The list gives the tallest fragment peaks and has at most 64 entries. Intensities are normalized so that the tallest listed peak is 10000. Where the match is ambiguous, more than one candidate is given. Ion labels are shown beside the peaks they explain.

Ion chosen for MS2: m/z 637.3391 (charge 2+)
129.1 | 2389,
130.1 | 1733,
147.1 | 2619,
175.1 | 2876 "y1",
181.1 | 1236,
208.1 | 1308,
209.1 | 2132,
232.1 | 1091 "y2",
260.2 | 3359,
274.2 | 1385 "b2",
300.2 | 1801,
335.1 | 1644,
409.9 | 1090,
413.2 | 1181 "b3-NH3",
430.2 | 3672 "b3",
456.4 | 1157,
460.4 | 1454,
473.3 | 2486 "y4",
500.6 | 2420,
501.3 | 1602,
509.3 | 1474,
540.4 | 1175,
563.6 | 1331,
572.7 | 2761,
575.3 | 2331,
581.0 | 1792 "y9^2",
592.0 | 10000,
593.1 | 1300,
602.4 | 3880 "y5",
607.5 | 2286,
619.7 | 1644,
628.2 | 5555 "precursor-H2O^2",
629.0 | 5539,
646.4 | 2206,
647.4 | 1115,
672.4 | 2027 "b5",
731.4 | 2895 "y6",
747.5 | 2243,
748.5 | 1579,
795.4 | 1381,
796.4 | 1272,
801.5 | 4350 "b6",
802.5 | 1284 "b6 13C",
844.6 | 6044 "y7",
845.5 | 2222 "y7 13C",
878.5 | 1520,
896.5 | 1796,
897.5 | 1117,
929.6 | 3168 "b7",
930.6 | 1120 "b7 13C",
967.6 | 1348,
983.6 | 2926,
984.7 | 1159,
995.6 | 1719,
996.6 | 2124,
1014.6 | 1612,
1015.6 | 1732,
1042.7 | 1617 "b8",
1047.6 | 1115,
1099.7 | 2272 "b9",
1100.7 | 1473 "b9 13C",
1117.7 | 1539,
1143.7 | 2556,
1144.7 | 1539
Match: IC(cam)RLEEQLGR
Probability correct: 0.99
Elemental formula: C52H92N18O17S
Monoisotopic mass: 1272.6609 Da
Mass error: +2.2 ppm
Intensity explained: 37%
Measured neutral mass: 1272.664 Da
Residues whose order the peaks leave open: none

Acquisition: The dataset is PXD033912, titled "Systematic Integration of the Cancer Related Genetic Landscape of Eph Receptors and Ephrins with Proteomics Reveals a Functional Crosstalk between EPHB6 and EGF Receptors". Sample origin: Homo sapiens. Tetracycline-induced Flp-In T-REx HEK293 cells, biotin 24 h, RIPA lysis, streptavidin pulldown, acid elution, SCX spin-tip trypsin digestion, StageTip C18 cleanup; nanoLC C18 90 min gradient, Orbitrap Fusion DDA, HCD, ion trap MS2. The instrument used was Orbitrap Fusion. Fragment masses are of low resolution, good to about 0.5 m/z.